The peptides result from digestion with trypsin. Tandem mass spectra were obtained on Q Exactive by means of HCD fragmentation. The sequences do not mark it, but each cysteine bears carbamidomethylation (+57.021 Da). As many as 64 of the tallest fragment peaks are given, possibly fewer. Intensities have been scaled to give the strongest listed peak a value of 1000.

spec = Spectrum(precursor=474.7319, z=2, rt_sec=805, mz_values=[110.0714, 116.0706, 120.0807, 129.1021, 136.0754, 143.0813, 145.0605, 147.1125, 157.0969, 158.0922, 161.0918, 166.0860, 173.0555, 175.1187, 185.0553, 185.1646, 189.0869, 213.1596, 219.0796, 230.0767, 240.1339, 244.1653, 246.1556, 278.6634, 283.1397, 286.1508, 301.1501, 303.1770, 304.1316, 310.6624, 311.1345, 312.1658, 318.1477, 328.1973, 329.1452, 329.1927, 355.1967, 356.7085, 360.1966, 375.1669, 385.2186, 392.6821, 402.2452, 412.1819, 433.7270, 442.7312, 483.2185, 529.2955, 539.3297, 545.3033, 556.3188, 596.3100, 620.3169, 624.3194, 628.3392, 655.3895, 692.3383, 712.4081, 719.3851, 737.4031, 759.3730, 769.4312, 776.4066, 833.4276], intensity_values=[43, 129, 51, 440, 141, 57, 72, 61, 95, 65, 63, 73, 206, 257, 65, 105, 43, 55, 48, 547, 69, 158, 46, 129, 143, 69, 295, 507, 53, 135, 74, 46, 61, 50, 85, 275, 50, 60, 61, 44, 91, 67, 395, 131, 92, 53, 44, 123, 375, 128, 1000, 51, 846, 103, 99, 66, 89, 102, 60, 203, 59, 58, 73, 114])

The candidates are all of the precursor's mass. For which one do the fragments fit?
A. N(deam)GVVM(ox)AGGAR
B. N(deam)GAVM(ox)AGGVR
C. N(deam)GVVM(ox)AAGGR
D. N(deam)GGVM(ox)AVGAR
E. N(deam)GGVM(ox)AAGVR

Final answer: D, N(deam)GGVM(ox)AVGAR. Number of matched b and y ions: 7 for A, 4 for B, 5 for C, 13 for D and 11 for E.

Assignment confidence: very strong
Fragment matches: a2+ at 145.06; y1-NH3+ at 158.09; b2+ at 173.06; y1+ at 175.12; b3+ at 230.08; y2+ at 246.16; y6-CH4SO++ at 278.66; y3-NH3+ at 286.15; a4+ at 301.15; y3+ at 303.18; int(GVM(ox)) at 304.13; y6++ at 310.66; b4-H2O+ at 311.13; int(VM(ox)A) at 318.15; y7-CH4SO++ at 328.20; b4+ at 329.15; y7++ at 360.20; int(GVM(ox)A) at 375.17; y4-NH3+ at 385.22; y4+ at 402.25; b5-CH4SO+ at 412.18; parent-CH4SO++ at 442.73; b6-CH4SO+ at 483.22; y6-CH4SO+ at 556.32; y6+ at 620.32; y7-CH4SO+ at 655.39; y8-CH4SO+ at 712.41; y7+ at 719.39; y8-NH3+ at 759.37; y9-CH4SO+ at 769.43; y8+ at 776.41; y9+ at 833.43